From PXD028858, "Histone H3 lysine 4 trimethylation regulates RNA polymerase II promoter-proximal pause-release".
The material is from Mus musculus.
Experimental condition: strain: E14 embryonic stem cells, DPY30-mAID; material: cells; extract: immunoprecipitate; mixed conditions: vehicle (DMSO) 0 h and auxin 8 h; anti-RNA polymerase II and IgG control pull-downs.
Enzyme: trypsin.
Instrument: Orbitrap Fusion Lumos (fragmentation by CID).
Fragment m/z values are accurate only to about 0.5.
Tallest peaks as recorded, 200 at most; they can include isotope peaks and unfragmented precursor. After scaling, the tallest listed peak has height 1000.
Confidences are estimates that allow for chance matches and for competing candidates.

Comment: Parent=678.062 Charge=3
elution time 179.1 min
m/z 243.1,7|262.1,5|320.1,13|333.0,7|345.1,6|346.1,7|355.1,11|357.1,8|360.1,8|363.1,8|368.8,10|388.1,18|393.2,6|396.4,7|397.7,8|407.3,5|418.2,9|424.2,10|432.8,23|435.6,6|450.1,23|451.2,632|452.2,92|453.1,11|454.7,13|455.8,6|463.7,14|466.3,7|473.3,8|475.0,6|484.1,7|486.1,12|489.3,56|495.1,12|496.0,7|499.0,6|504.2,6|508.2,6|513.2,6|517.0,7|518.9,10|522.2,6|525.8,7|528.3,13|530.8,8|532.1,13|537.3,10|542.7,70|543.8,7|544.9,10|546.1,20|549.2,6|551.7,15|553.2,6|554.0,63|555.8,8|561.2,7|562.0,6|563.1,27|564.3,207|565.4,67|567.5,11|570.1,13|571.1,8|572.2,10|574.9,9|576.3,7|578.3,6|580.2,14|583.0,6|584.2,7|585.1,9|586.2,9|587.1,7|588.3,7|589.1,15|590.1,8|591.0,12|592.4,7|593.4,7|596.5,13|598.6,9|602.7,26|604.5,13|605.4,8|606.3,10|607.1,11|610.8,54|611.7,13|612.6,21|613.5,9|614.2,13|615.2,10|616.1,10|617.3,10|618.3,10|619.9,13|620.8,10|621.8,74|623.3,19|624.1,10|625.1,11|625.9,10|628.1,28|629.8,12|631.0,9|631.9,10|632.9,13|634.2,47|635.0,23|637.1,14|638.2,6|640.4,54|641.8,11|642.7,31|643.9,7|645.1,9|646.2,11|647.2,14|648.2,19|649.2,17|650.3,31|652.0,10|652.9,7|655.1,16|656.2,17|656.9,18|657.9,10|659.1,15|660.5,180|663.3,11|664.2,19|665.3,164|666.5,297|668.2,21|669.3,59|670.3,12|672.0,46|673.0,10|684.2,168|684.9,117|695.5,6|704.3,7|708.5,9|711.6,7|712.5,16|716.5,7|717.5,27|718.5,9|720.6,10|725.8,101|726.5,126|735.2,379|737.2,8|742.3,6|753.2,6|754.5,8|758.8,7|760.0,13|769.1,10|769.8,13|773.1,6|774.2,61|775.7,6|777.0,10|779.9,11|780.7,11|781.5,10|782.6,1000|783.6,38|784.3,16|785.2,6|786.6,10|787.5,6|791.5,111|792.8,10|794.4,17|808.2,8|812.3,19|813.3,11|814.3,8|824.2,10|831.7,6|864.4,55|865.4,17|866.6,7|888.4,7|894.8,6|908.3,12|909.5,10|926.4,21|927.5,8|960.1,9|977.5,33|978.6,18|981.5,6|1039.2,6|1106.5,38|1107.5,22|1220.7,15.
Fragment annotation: y1 (451.2); y2 (564.3); y3 (665.3); y5 (926.4); b5 (864.4); b6 (977.5); b6(2+) (489.3); b7 (1106.5); b8(2+) (610.8); b9(2+) (684.2); b10(2+) (735.2); b11(2+) (791.5); b10-18(2+) (725.8); b11-18(2+) (782.6); precursor-18(3+) (672.0); y1 M+1 (452.2); y2 M+1 (565.4); b5 M+1 (865.4); y5 M+1 (927.5); b6 M+1 (978.6); b7 M+1 (1107.5)
Sequences that fit:
1. [+304.2071]-LNGFQLENFTLK[+304.2071] (confidence 99%)
Modifications: a TMTpro tag on the N-terminus and a TMTpro tag on K12; Explained intensity: 52%; Bond coverage: 7 of 11; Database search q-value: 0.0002; Source protein: Insulin-like growth factor 2 mRNA-binding protein 3 (Igf2bp3, Q9CPN8); Taxon: Mus musculus; Observed mass: 2031.164 Da; Order not shown by the fragments: L1-Q5